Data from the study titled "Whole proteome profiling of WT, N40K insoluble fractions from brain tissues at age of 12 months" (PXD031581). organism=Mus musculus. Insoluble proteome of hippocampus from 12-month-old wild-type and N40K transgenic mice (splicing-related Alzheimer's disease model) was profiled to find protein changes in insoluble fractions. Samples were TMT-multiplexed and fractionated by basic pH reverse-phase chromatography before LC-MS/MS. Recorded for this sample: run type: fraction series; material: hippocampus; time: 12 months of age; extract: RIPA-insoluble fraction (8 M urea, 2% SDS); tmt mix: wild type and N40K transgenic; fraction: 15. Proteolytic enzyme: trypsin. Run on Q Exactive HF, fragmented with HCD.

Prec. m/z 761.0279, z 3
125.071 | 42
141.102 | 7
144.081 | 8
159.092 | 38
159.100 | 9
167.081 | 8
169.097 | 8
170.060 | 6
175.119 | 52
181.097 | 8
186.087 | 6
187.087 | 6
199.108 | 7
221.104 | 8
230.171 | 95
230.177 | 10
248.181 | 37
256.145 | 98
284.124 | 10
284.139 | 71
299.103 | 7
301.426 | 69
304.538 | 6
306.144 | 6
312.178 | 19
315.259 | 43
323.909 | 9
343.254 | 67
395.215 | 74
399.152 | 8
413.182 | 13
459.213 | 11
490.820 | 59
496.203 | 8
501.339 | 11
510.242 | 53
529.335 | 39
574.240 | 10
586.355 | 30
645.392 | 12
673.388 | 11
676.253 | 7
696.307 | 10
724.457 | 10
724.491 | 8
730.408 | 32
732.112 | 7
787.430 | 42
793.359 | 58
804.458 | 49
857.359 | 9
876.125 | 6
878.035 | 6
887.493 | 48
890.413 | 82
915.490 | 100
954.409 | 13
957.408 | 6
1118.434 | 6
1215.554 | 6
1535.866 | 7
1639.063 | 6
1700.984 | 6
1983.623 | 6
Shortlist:
- [+229.1629]-LWGSGGQPWEPPADDM[+15.9949]HR | 0.99
Mods: a TMT 6/10/11-plex tag on the N-terminus and oxidation on M16; Formula: C98[13C]4H146N27[15N]O30S; Precursor error: +1.5 ppm; Bond coverage: 13 of 17; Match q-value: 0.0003; Protein: Spermatogenesis-associated protein 2-like protein (Spata2l, Q8BNN1); Protein positions: 269-286
Annotation: 175.12 y_1; 312.18 y_2; 459.21 y_3; 574.24 y_4; 857.36 y_7; 954.41 y_8; 343.25 b_1; 529.34 b_2; 586.36 b_3; 673.39 b_4; 730.41 b_5; 787.43 b_6; 915.49 b_7; 395.22 y_3-CH4SO; 510.24 y_4-CH4SO; 696.31 y_6-CH4SO; 793.36 y_7-CH4SO; 890.41 y_8-CH4SO; 315.26 a_1; 501.34 a_2; 645.39 a_4; 887.49 a_7; 284.12 internal-PAD; 399.15 internal-PADD; 413.18 internal-PWE; 496.20 internal-PPADD; 159.09 W immonium; 230.17 tag ion